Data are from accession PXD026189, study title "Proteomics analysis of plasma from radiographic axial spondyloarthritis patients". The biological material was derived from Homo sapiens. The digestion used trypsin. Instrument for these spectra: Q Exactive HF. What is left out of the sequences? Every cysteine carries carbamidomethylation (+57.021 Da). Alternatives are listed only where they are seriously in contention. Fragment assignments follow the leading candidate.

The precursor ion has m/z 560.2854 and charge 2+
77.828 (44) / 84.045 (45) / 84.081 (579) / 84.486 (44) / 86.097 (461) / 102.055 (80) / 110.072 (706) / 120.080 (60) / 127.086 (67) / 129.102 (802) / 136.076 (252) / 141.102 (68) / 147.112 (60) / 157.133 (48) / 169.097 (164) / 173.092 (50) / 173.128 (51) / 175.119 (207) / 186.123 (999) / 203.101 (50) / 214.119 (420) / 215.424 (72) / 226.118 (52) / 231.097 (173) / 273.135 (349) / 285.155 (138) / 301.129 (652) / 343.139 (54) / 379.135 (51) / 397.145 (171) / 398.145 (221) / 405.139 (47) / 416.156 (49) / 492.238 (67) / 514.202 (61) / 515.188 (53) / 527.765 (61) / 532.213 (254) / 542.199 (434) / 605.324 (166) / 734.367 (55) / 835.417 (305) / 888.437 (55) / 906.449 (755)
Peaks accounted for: 84.05: E-H2O immonium, 86.10: L/I immonium, 102.06: E immonium, 175.12: y1, 186.12: a2, 214.12: b2, 285.16: b3, 492.24: y4, 605.32: y5, 734.37: y6, 835.42: y7, 888.44: y8-H2O, 906.45: y8
Suggested sequence: NVATEISTER [confident]
Formula: C45H78N14O19 | Calculated monoisotopic mass: 1118.5568 Da | Error: -0.5 ppm | Cleavages seen: 6 of 9 | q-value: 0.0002 | Species: Homo sapiens